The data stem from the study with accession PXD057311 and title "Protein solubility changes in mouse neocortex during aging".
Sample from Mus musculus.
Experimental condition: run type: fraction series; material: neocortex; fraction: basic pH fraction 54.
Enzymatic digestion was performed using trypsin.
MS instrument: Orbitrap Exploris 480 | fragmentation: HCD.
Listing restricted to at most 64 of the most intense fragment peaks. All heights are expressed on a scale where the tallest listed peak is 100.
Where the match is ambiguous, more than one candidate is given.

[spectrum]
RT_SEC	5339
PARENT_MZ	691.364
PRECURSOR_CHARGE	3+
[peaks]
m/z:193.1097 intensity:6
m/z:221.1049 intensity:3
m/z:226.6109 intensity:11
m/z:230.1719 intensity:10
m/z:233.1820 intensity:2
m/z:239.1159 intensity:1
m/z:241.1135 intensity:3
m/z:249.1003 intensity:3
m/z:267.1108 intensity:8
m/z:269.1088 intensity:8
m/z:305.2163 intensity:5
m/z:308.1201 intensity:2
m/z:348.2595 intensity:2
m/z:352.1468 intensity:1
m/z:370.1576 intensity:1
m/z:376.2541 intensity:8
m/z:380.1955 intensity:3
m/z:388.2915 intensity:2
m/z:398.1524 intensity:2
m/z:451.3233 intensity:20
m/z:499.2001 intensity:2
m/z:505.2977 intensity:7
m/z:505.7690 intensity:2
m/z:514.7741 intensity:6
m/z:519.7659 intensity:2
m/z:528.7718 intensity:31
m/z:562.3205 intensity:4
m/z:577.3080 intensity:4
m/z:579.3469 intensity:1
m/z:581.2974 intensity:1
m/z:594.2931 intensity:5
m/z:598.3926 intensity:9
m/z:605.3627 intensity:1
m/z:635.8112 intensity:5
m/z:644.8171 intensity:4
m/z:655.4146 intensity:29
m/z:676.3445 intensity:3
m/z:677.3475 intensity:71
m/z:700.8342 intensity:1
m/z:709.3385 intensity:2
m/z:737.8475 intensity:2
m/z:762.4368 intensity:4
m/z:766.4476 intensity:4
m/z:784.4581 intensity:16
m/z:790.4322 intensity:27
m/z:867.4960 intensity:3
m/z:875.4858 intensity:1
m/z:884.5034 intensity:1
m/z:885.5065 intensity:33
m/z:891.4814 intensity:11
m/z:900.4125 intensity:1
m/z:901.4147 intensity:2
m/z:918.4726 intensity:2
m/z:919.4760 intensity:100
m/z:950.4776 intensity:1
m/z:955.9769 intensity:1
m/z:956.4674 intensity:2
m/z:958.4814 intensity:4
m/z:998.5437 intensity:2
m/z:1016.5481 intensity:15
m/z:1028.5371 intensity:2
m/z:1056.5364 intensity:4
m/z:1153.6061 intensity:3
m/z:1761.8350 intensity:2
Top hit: [TMTpro]-AEGDIEHMTEGFK[TMTpro], 0.99
Molecular formula: C78[13C]14H144N18[15N]4O29S
Bonds covered: 12 of 12
Protein match: Ataxin-10 (Atxn10, P28658)
Stretches of unproven order: none
Identified fragments:
- 451.32: y1
- 598.39: y2
- 655.41: y3
- 784.46: y4
- 885.51: y5
- 1016.55: y6
- 1153.61: y7
- 577.31: y7 2+
- 376.25: b1
- 505.30: b2
- 562.32: b3
- 677.35: b4
- 790.43: b5
- 919.48: b6
- 1056.54: b7
- 528.77: b7 2+
- 594.29: b8 2+
- 644.82: b9 2+
- 709.34: b10 2+
- 737.85: b11 2+
- 766.45: y4-H2O
- 867.50: y5-H2O
- 998.54: y6-H2O
- 519.77: b7-H2O 2+
- 635.81: b9-H2O 2+
- 348.26: a1
- 762.44: a5
- 891.48: a6
- 1028.54: a7
- 239.12: internal-EH-CO
- 241.11: internal-HM-CO
- 249.10: internal-EH-H2O
- 267.11: internal-EH
- 269.11: internal-HM
- 352.15: internal-HMT-H2O
- 370.16: internal-HMT
- 380.20: internal-IEH
- 398.15: internal-EHM
- 499.20: internal-EHMT
- 305.22: whole tag